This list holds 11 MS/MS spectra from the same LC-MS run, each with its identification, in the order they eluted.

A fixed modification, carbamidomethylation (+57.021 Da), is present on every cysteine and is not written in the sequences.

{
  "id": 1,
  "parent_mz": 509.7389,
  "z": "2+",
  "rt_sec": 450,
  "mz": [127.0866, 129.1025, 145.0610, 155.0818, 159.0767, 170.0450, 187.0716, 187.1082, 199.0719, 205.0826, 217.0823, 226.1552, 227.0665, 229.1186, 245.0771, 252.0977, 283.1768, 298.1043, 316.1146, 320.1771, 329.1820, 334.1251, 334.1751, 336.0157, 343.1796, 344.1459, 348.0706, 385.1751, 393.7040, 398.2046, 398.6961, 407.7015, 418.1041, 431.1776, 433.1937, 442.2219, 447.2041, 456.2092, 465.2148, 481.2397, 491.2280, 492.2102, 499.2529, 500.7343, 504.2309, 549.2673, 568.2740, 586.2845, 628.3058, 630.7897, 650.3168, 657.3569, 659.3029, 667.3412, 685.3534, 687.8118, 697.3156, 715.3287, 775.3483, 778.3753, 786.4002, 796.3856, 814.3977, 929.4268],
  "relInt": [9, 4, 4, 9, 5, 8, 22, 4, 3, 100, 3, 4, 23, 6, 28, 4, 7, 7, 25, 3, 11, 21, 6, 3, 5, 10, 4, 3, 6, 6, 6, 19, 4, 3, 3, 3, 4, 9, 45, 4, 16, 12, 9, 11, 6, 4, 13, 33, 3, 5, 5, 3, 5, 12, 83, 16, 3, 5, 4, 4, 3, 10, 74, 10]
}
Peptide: GPKDTSVEDA
Est. probability: 0.99
Modified residues: none | Precursor mass error: +1.7 ppm | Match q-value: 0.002 | Taxon: Homo sapiens
Fragment annotation: 205.0826 y2, 685.3534 b7, 814.3977 b8, 465.2148 b9(2+), 586.2845 b6, 245.0771 int(ED), 316.1146 y3-H2O, 227.0665 int(ED-H2O), 187.0716 y2-H2O, 334.1251 y3, 407.7015 b8(2+), 568.2740 b6-H2O, 667.3412 b7-H2O, 500.7343 parent-H2O(2+), 796.3856 b8-H2O, 929.4268 b9, 344.1459 int(VED), 127.0866 a2, 456.2092 b9-H2O(2+), 499.2529 b5, 155.0818 b2, 283.1768 b3, 334.1751 b7-H2O(2+), 398.2046 b4, 229.1186 int(VE), 398.6961 b8-H2O(2+), 343.1796 b7(2+), 226.1552 int(PK), 187.1082 int(SV), 433.1937 y4, 657.3569 a7, 431.1776 int(SVED), 217.0823 int(DT), 786.4002 a8, 199.0719 int(DT-H2O)

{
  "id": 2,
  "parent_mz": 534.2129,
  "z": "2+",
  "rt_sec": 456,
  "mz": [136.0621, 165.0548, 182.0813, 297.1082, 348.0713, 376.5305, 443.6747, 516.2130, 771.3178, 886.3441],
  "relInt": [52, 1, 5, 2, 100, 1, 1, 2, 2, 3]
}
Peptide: GPKDEDEDY
Est. probability: 0.90
Modified residues: none | Precursor mass error: +2.0 ppm | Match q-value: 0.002 | Taxon: Homo sapiens
Fragment annotation: 182.0813 y1, 886.3441 b8, 297.1082 y2, 771.3178 b7, 443.6747 b8(2+)

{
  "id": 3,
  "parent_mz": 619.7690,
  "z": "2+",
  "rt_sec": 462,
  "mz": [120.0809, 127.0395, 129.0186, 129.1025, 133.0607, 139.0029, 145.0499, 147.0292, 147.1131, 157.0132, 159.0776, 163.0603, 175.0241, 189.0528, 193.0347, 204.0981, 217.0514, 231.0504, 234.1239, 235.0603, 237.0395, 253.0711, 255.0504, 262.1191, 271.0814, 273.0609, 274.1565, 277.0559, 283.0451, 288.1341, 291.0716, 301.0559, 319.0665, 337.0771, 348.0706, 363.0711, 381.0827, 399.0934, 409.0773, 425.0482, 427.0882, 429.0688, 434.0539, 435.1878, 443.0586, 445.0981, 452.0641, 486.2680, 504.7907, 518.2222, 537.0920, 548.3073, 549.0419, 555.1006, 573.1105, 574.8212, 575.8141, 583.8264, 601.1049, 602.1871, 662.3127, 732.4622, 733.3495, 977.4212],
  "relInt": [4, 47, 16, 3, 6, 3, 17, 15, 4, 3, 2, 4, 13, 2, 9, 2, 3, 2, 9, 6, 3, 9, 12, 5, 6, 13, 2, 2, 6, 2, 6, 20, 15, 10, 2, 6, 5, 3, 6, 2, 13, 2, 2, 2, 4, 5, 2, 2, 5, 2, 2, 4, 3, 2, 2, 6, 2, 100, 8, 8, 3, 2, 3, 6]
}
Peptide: NFDEASKNEAN
Est. probability: 0.90
Modified residues: none | Precursor mass error: +1.9 ppm | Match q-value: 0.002
Fragment annotation: 234.1239 a2, 133.0607 y1, 977.4212 y9, 262.1191 b2, 120.0809 imm(F), 733.3495 y7, 662.3127 y6, 204.0981 y2, 518.2222 b9(2+)

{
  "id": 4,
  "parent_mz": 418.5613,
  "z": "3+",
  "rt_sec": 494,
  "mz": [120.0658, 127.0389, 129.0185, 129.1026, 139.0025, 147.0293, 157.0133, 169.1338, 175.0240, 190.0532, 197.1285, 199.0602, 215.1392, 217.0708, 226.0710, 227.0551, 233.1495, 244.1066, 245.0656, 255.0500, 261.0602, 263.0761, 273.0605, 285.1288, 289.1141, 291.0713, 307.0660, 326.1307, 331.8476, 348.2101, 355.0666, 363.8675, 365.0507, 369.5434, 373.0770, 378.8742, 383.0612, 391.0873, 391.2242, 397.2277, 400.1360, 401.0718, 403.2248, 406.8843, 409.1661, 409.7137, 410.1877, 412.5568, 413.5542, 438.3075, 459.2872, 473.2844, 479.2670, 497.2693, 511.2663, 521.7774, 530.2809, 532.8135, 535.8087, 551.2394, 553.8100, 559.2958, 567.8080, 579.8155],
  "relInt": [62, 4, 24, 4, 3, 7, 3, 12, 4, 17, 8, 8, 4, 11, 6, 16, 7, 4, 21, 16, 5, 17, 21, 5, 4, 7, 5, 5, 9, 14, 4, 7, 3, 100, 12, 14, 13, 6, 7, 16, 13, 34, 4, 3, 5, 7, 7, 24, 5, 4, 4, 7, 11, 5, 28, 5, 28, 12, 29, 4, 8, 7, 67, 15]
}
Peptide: [Acetyl]-M[Oxidation]NKHQKPVLT
Est. probability: 0.90
Modified residues: acetylation on the N-terminus and oxidation on M1 | Precursor mass error: +1.8 ppm | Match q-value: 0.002 | Taxon: Homo sapiens
Fragment annotation: 567.8080 b9(2+), 120.0658 y1, 511.2663 b8(2+), 412.5568 parent-H2O(3+), 190.0532 b1, 397.2277 parent-CH4SO(3+), 532.8135 y9(2+), 233.1495 y2, 559.2958 b9-NH3(2+), 285.1288 b4(2+), 215.1392 y2-H2O, 551.2394 b4-H2O, 438.3075 int(KPVL)

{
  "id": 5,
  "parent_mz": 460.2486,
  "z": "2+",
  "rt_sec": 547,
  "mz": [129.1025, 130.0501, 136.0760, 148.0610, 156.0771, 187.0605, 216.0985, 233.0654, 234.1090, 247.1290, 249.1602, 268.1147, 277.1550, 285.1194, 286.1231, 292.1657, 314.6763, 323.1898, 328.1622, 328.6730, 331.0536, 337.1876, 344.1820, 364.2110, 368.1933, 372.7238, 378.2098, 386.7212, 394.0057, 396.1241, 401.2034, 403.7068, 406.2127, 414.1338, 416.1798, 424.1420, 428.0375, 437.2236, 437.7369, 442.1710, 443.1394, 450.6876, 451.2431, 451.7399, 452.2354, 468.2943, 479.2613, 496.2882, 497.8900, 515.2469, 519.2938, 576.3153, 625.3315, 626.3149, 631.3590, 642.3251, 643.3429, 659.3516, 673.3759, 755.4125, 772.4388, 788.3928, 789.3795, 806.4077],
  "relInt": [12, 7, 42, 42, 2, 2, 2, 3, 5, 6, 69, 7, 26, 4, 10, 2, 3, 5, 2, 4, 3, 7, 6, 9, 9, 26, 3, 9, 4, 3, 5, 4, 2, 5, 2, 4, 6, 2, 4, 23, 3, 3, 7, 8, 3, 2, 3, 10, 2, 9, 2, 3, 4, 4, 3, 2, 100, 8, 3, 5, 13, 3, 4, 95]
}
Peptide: IYKNGPVE
Est. probability: 0.99
Modified residues: none | Precursor mass error: +1.7 ppm | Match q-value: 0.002 | Taxon: Homo sapiens
Fragment annotation: 643.3429 y6, 806.4077 y7, 249.1602 a2, 136.0760 imm(Y), 148.0610 y1, 277.1550 b2, 772.4388 b7, 515.2469 y5, 368.1933 int(NGPV), 386.7212 b7(2+), 451.7399 parent-NH3(2+), 337.1876 b6(2+), 130.0501 y1-H2O, 451.2431 parent-H2O(2+), 344.1820 y3, 247.1290 y2, 401.2034 y4, 755.4125 b7-NH3, 403.7068 y7(2+), 789.3795 y7-NH3, 626.3149 y6-NH3, 328.6730 b6-NH3(2+), 625.3315 y6-H2O, 378.2098 b7-NH3(2+), 576.3153 b5, 452.2354 parent-NH3(2+) iso1, 788.3928 y7-H2O, 519.2938 b4, 292.1657 int(YK), 406.2127 int(YKN)

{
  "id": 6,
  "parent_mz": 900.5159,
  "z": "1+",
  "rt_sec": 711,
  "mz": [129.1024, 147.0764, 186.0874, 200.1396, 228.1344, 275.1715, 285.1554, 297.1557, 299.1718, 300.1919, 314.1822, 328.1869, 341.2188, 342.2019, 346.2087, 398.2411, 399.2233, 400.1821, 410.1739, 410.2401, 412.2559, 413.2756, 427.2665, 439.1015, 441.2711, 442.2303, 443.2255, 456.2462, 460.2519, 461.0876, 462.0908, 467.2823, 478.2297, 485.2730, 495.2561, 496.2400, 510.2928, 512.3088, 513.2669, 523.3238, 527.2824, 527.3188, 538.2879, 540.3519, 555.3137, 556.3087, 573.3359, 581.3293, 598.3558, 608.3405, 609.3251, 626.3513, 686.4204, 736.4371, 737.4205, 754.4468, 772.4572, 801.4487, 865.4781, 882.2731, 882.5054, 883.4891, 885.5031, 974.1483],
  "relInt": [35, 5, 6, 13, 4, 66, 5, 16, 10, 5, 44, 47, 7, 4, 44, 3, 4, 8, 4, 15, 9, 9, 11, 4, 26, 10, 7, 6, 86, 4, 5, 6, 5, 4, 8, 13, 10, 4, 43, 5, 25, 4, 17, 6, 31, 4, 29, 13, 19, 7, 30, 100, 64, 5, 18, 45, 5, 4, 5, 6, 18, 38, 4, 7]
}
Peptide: VDIINAKQ
Est. probability: 0.99
Modified residues: none | Precursor mass error: +1.1 ppm | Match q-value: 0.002 | Taxon: Homo sapiens
Fragment annotation: 626.3513 b6, 460.2519 y4, 275.1715 y2, 686.4204 y6, 328.1869 b3, 754.4468 b7, 346.2087 y3, 314.1822 int(NAK), 883.4891 parent-NH3, 555.3137 b5, 609.3251 b6-NH3, 573.3359 y5, 441.2711 b4, 598.3558 a6, 882.5054 parent-H2O, 737.4205 b7-NH3, 538.2879 b5-NH3, 200.1396 int(AK), 427.2665 int(INAK), 299.1718 int(INA), 413.2756 a4, 412.2559 int(IINA), 341.2188 int(IIN), 443.2255 y4-NH3, 608.3405 b6-H2O, 456.2462 int(DIIN), 186.0874 int(NA), 147.0764 y1, 300.1919 a3, 736.4371 b7-H2O, 527.3188 a5, 228.1344 int(IN), 556.3087 y5-NH3, 801.4487 y7, 342.2019 int(DII)

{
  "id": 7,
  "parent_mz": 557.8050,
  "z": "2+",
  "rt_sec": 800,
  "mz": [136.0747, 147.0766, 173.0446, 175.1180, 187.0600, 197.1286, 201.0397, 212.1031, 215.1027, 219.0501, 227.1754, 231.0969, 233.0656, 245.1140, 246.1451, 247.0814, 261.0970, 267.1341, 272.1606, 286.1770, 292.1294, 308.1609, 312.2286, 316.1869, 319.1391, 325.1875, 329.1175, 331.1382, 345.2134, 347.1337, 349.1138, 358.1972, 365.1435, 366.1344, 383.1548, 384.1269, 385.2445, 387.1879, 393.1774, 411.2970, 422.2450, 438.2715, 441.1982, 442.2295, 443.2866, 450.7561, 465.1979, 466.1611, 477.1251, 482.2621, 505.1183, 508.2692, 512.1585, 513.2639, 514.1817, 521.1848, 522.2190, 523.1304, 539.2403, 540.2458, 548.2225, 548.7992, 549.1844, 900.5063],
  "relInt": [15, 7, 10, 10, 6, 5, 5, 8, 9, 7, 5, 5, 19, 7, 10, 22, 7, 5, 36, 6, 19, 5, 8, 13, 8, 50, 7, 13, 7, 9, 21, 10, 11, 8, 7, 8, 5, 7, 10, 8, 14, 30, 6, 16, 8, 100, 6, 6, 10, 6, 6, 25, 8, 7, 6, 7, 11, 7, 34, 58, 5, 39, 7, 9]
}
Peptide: VDGPSGKLWR
Est. probability: 0.90
Modified residues: none | Precursor mass error: +2.1 ppm | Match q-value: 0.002 | Taxon: Homo sapiens
Fragment annotation: 450.7561 y8(2+), 548.7992 parent-H2O(2+), 508.2692 y9(2+), 422.2450 y7(2+), 175.1180 y1, 900.5063 y8, 215.1027 b2

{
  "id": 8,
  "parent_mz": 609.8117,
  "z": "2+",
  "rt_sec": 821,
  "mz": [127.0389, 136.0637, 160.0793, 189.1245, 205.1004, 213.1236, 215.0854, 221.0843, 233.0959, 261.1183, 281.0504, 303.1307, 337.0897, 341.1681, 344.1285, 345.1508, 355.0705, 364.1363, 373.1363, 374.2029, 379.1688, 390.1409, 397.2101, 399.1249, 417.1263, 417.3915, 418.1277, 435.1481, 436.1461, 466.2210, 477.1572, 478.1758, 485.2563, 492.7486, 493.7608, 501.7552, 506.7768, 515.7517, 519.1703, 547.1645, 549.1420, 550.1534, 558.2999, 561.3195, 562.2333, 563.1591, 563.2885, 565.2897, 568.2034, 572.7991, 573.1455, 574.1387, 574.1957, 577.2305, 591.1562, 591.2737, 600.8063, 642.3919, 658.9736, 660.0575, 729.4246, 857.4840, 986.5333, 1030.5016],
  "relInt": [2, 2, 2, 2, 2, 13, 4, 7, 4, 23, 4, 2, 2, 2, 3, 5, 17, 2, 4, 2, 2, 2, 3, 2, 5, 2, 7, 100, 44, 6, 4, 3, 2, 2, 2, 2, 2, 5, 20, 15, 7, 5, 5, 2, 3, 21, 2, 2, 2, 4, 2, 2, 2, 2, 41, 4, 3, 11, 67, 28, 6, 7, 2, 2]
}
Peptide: MTEQSPTRVLG
Est. probability: 0.90
Modified residues: none | Precursor mass error: +1.2 ppm | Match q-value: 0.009 | Taxon: Homo sapiens
Fragment annotation: 642.3919 y6, 857.4840 y8, 729.4246 y7, 466.2210 b8(2+), 515.7517 b9(2+), 215.0854 b2-H2O, 233.0959 b2, 344.1285 b3-H2O, 600.8063 parent-H2O(2+), 205.1004 a2, 577.2305 b5, 1030.5016 b9, 986.5333 y9, 189.1245 y2, 563.2885 b10-H2O(2+), 485.2563 y9-NH3(2+), 493.7608 y9(2+)

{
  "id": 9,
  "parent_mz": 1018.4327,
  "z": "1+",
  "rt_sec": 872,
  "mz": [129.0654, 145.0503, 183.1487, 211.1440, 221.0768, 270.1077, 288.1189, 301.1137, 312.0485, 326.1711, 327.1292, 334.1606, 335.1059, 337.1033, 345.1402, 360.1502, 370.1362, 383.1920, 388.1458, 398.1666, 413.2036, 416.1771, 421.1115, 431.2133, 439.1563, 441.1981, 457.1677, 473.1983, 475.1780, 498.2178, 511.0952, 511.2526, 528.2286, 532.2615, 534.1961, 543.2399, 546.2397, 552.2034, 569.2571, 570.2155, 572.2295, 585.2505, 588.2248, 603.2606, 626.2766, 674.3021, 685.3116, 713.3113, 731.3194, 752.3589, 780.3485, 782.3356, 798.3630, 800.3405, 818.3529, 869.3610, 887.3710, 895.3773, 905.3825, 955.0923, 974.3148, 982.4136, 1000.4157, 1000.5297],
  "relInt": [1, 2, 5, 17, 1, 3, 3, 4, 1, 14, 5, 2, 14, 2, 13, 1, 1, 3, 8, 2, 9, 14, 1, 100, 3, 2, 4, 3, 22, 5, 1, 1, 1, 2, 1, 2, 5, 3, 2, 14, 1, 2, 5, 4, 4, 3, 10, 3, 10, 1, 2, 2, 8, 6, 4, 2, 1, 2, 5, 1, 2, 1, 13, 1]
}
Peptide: [Acetyl]-ASSGAGDPLDS
Est. probability: 0.99
Modified residues: acetylation on the N-terminus | Precursor mass error: +0.3 ppm | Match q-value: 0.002 | Taxon: Homo sapiens
Fragment annotation: 431.2133 y4, 211.1440 int(PL), 570.2155 b7-H2O, 416.1771 b5, 326.1711 int(DPL), 1000.4157 parent-H2O, 345.1402 b4, 731.3194 y8, 413.2036 y4-H2O, 798.3630 b9, 800.3405 y9-H2O, 905.3825 y10, 588.2248 b7, 546.2397 y5, 183.1487 int(PL-CO), 818.3529 y9, 603.2606 y6, 301.1137 int(GAGD), 383.1920 int(GDPL), 288.1189 b3, 674.3021 y7, 713.3113 y8-H2O, 473.1983 b6, 270.1077 int(GDP), 441.1981 int(DPLD), 780.3485 b9-H2O, 895.3773 b10-H2O, 398.1666 b5-H2O, 334.1606 y3, 585.2505 y6-H2O, 887.3710 y10-H2O, 528.2286 y5-H2O, 221.0768 y2, 129.0654 int(GA)

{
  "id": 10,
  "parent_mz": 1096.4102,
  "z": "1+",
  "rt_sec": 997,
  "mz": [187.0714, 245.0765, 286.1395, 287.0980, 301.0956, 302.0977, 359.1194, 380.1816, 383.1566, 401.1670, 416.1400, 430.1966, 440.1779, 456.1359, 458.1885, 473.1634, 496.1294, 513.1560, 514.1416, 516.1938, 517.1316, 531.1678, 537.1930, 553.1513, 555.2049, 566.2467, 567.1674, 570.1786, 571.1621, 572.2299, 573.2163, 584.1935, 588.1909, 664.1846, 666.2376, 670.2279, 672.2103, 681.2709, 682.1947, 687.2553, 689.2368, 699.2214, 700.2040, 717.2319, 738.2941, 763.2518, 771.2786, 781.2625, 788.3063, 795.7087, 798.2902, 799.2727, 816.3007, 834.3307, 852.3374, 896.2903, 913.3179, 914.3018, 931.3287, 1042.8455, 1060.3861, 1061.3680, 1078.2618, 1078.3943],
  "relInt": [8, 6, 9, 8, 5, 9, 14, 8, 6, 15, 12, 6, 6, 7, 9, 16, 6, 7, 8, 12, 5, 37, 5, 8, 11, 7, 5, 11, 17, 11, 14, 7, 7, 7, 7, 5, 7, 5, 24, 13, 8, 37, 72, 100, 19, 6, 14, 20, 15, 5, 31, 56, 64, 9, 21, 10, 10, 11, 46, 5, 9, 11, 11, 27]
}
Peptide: DENGDGEVDF
Est. probability: 0.99
Modified residues: none | Precursor mass error: +3.3 ppm | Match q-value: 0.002 | Taxon: Homo sapiens
Fragment annotation: 717.2319 b7, 700.2040 b7-NH3, 816.3007 b8, 799.2727 b8-NH3, 931.3287 b9, 531.1678 b5, 699.2214 b7-H2O, 798.2902 b8-H2O, 1078.3943 parent-H2O, 852.3374 y8, 738.2941 y7, 571.1621 b6-NH3, 788.3063 a8, 401.1670 int(DGEV), 359.1194 b3, 416.1400 b4, 914.3018 b9-NH3, 570.1786 b6-H2O, 913.3179 b9-H2O, 302.0977 int(DGE), 286.1395 int(GEV), 834.3307 y8-H2O, 187.0714 int(GE), 514.1416 b5-NH3, 689.2368 a7, 380.1816 y3, 287.0980 int(NGD), 513.1560 b5-H2O, 566.2467 y5, 588.1909 b6, 245.0765 b2, 681.2709 y6

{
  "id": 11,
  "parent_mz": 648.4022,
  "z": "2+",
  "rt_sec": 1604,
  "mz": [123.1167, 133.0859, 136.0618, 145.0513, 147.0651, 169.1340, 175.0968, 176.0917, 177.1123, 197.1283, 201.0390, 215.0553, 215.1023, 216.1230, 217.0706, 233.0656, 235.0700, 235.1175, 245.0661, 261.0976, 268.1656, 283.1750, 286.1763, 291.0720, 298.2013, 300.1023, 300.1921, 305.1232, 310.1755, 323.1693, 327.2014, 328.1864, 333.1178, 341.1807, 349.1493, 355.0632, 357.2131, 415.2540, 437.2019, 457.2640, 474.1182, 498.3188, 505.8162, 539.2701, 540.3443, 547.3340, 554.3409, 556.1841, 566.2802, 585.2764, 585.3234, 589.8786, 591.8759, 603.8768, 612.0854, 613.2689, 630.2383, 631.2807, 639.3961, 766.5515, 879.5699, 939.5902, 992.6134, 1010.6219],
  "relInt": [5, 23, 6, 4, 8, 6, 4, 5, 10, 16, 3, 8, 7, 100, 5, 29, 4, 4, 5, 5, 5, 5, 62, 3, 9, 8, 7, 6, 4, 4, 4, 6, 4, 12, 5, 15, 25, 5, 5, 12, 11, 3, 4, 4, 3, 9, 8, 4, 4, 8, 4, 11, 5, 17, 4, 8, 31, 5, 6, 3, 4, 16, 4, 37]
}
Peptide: [Acetyl]-ATLKEKLIAPVA
Est. probability: 0.99
Modified residues: acetylation on the N-terminus | Precursor mass error: +2.9 ppm | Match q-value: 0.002 | Taxon: Homo sapiens
Fragment annotation: 286.1763 y3, 1010.6219 b9, 357.2131 y4, 603.8768 b11(2+), 939.5902 b8, 554.3409 b10(2+), 215.1023 b2, 300.1921 a3, 639.3961 parent-H2O(2+), 328.1864 b3, 591.8759 y11(2+), 268.1656 y3-H2O, 310.1755 b3-H2O, 505.8162 b9(2+), 992.6134 b9-H2O, 585.3234 b5

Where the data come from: Sample from Homo sapiens. Measurement was carried out with no protease digestion. Fragmentation was carried out by HCD.